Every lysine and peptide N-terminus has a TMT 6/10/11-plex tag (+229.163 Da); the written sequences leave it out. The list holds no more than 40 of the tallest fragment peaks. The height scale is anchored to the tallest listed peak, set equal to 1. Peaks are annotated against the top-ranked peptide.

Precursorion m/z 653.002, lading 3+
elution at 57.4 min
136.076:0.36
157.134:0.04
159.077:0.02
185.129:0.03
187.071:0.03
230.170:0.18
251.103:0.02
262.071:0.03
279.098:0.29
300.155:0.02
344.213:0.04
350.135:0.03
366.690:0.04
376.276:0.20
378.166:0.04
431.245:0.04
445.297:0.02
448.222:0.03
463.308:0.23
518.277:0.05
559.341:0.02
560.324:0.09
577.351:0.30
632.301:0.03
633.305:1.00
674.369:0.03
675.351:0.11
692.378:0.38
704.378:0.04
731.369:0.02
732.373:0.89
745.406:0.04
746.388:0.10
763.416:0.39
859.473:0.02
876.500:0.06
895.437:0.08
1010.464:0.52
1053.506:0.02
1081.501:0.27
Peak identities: 376.276 y1 +K; 463.308 y2 +S; 577.351 y3 +N; 692.378 y4 +D; 763.416 y5 +A; 876.500 y6 +L; 344.213 b1 +N; 431.245 b2 +S; 518.277 b3 +S; 633.305 b4 +D; 732.373 b5 +V; 895.437 b6 +Y; 1010.464 b7 +D; 1081.501 b8 +A; 445.297 y2-H2O; 559.341 y3-H2O; 560.324 y3-NH3; 674.369 y4-H2O; 675.351 y4-NH3; 745.406 y5-H2O; 746.388 y5-NH3; 859.473 y6-NH3; 704.378 a5; 1053.506 a8; 157.134 internal AL-CO; 159.077 internal DA-CO; 185.129 internal AL; 187.071 internal DA; 251.103 internal YD-CO; 279.098 internal YD; 300.155 internal DAL; 350.135 internal YDA; 378.166 internal DVY; 136.076 imm Y; 230.170 cleaved tag
ID: NSSDVYDALADNSK
Estimated probability: 0.99
Share of listed intensity explained: 98%
Backbone bonds with an ion: 13 of 13
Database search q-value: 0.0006

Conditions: Organism: Drosophila melanogaster. The sample: run type: fraction series; strain: w1118; material: thorax (skeletal muscle), male; mixed conditions: age 1 week and 8 weeks; fraction: 7. Digestion: trypsin. Peptides were fragmented with HCD and the spectra were recorded on Orbitrap Fusion.